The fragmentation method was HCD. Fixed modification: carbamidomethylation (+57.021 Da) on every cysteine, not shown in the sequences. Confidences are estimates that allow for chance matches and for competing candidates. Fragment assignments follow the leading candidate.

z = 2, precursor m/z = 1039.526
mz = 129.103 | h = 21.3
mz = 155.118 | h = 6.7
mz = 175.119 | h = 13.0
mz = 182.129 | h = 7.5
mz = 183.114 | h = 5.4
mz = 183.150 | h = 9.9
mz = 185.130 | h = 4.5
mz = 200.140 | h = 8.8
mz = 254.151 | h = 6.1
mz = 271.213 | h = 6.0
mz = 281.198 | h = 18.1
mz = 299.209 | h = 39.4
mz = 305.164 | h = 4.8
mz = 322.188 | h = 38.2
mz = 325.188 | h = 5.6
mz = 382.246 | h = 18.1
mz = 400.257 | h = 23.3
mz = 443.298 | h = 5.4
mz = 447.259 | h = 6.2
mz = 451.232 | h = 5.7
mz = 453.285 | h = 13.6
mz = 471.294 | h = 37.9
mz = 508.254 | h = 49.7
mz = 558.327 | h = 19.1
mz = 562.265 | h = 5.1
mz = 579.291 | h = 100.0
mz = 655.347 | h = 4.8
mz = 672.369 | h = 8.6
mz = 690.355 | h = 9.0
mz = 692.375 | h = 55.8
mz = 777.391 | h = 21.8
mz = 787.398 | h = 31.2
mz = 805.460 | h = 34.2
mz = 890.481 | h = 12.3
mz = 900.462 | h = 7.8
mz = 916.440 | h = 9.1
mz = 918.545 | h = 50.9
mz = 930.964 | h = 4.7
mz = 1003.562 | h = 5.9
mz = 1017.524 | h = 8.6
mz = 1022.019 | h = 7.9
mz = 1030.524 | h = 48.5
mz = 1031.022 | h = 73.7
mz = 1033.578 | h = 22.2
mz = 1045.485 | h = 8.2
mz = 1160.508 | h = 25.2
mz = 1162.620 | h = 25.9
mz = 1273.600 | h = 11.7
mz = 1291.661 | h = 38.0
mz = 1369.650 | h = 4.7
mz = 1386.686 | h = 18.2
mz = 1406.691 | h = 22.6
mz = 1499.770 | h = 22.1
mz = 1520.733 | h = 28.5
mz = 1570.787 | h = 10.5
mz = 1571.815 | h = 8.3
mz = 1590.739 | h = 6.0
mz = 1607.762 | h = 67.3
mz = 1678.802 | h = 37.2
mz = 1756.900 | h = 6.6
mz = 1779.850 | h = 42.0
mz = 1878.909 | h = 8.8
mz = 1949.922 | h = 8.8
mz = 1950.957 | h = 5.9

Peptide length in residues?
A total of 19 residues.

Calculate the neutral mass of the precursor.
M = (m/z − 1.00728) × 2 = 2077.037 Da.

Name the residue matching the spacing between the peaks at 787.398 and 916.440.
The match is glutamate (E): gap 129.042, residue mass 129.043.

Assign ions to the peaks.
175.119 y1 +R
322.188 y2 +F
451.232 y3 +E
508.254 y4 +G
579.291 y5 +A
692.375 y6 +I
805.460 y7 +L
918.545 y8 +L
1033.578 y9 +D
1162.620 y10 +E
1291.661 y11 +E
1406.691 y12 +D
1520.733 y13 +N
1607.762 y14 +S
1678.802 y15 +A
1779.850 y16 +T
1878.909 y17 +V
200.140 b2 +KA
299.209 b3 +V
400.257 b4 +T
471.294 b5 +A
558.327 b6 +S
672.369 b7 +N
787.398 b8 +D
916.440 b9 +E
1045.485 b10 +E
1160.508 b11 +D
1273.600 b12 +L
1386.686 b13 +L
1499.770 b14 +I
1570.787 b15 +A
305.164 y2-NH3
562.265 y5-NH3
1590.739 y14-NH3
930.964 y17-H2O++
182.129 b2-H2O
183.114 b2-NH3
281.198 b3-H2O
382.246 b4-H2O
453.285 b5-H2O
655.347 b7-NH3
1369.650 b13-NH3
777.391 b15-NH3++
271.213 a3
443.298 a5
1030.524 precursor-H2O++
1031.022 precursor-NH3++
185.130 int IA

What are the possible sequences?
KAVTASNDEEDLLIAGEFR (99%)

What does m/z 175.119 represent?
That's y1 at m/z 175.119, in other words the last residue (R), charge 1+.

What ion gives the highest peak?
m/z 579.291 represents y5, namely the last 5 residues (AGEFR), charge 1+.

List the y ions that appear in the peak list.
y1, y2, y3, y4, y5, y6, y7, y8, y9, y10, y11, y12, y13, y14, y15, y16 and y17.